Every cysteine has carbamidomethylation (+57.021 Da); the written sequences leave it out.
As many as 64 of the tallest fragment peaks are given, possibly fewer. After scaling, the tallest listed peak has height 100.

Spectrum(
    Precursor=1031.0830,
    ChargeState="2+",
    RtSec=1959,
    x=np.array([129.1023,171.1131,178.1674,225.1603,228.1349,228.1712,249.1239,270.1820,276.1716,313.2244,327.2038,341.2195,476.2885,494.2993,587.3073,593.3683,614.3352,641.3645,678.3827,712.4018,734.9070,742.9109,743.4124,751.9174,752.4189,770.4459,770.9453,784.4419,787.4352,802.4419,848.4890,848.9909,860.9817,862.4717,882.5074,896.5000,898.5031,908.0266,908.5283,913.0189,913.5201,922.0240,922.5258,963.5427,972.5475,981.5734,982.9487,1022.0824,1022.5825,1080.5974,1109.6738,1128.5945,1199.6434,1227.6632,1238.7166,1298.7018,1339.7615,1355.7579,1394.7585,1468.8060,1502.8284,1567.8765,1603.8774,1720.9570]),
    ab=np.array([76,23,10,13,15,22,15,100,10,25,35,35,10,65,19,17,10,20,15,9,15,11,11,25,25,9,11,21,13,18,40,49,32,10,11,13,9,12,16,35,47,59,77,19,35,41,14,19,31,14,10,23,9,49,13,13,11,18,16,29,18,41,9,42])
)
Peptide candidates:
1) LGVAPTKNTVKETEVKFTV (99%)
PTMs: none | Chemical formula: C93H157N23O29 | Error: -0.1 ppm | Intensity explained: 70% | Protein: Microbial anti-inflammatory molecule (FAEPRAA2165_01342, C7H4X2) | Residues: 117-135 | Organism: Faecalibacterium duncaniae | Precursor neutral mass: 2060.151 Da
Fragment ions: 494.30 [y4], 593.37 [y5], 1080.60 [y9], 1394.76 [y12], 1720.96 [y15], 860.98 [y15 2+], 896.50 [y16 2+], 171.11 [b2], 270.18 [b3], 341.22 [b4], 882.51 [b9], 981.57 [b10], 1109.67 [b11], 1238.72 [b12], 1339.76 [b13], 1468.81 [b14], 734.91 [b14 2+], 1567.88 [b15], 784.44 [b15 2+], 848.49 [b16 2+], 922.02 [b17 2+], 972.55 [b18 2+], 476.29 [y4-H2O], 913.02 [b17-H2O 2+], 963.54 [b18-H2O 2+], 313.22 [a4], 1022.08 [precursor-H2O 2+], 1022.58 [precursor-NH3 2+], 228.13 [int(GVA)], 228.17 [int(VK)], 249.12 [int(FT)], 276.17 [int(KF)], 327.20 [int(PTK)], 641.36 [int(PTKNTV)], 848.99 [b16 2+ 13C], 913.52 [b17-H2O 2+ 13C], 922.53 [b17 2+ 13C]

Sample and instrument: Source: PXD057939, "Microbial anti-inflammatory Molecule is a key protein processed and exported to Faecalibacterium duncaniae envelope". The analysed material came from Faecalibacterium duncaniae. The study characterises the localisation and processing of the anti-inflammatory protein MAM in Faecalibacterium duncaniae A2-165. Culture supernatant peptides were sampled across growth (6, 9, 18, 25 h; four replicate cultures), and envelope and cytoplasmic fractions and a LiCl surface extract were profiled by proteomics. Sample conditions: strain: A2-165; medium: BHIS-GAC (brain heart infusion, yeast extract, glucose, acetate, cysteine); material: culture supernatant; extract: Oasis HLB solid-phase extraction, 10 kDa filtrate (peptides); time: 25 h (late stationary phase). Measurement was carried out with no protease digestion. The instrument was Orbitrap Fusion Lumos, and the fragmentation method was HCD.